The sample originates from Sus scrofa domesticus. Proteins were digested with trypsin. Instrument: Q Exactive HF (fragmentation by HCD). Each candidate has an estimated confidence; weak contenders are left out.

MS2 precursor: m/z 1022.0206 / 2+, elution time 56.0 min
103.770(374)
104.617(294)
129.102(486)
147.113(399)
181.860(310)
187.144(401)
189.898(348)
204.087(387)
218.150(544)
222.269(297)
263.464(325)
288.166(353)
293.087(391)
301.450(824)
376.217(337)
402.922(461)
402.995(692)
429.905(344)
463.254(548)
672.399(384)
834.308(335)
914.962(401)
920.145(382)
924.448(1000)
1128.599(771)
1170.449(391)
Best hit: TLTISRPASSGGPPEESSAAK
P(correct): 90%
Modifications: none
Elemental formula: C85H143N25O33
Calculated monoisotopic mass: 2042.0280 Da
Mass error: -0.7 ppm
Cleavages seen: 7 of 20
Residues whose order the peaks leave open: T1-L2, T3-R6, P7-G12, P13-E16, S18-A19
Assignments: 129.102 -> y1-H2O+; 147.113 -> y1+; 187.144 -> a2+; 218.150 -> y2+; 376.217 -> y4+; 463.254 -> y5+; 672.399 -> b6+; 914.962 -> y19++; 1128.599 -> b12+